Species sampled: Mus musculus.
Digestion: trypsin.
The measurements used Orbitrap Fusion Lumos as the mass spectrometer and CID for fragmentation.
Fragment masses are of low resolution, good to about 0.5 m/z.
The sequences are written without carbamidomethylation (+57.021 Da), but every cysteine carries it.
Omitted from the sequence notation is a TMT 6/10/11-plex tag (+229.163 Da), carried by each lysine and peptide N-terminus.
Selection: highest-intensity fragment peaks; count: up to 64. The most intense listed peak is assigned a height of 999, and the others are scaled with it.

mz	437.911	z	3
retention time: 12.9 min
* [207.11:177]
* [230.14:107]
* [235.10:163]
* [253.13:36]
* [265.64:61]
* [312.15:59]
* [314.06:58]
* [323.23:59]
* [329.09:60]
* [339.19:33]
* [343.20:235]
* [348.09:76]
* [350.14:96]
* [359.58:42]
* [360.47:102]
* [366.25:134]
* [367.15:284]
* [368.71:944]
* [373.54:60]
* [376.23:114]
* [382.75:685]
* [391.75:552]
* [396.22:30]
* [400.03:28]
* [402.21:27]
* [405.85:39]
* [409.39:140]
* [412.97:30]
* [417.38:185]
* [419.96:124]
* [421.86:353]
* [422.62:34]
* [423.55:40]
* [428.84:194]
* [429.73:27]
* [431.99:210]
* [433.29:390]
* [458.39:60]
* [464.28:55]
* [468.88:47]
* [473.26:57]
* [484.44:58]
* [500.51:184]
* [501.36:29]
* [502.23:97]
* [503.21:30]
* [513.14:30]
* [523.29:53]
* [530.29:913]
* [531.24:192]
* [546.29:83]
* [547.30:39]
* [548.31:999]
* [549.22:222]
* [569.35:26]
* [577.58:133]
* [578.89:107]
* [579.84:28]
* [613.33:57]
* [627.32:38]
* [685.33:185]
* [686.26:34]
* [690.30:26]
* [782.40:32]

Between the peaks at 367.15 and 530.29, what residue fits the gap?
The match is tyrosine (Y): gap 163.14, residue mass 163.06.

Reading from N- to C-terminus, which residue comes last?
K = lysine.

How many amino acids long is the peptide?
A total of 7 residues.

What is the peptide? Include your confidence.
HYPHDGK
Probability correct: 99%

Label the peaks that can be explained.
  339.19 a1
  343.20 y4^2
  367.15 b1
  376.23 y1
  382.75 b4^2
  391.75 y5^2
  431.99 precursor-18^3
  433.29 y2
  468.88 b6^2
  473.26 y6^2
  502.23 a2
  530.29 b2
  548.31 y3
  549.22 y3 M+1
  627.32 b3
  685.33 y4
  686.26 y4 M+1
  782.40 y5

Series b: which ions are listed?
b1, b2, b3, b4 and b6.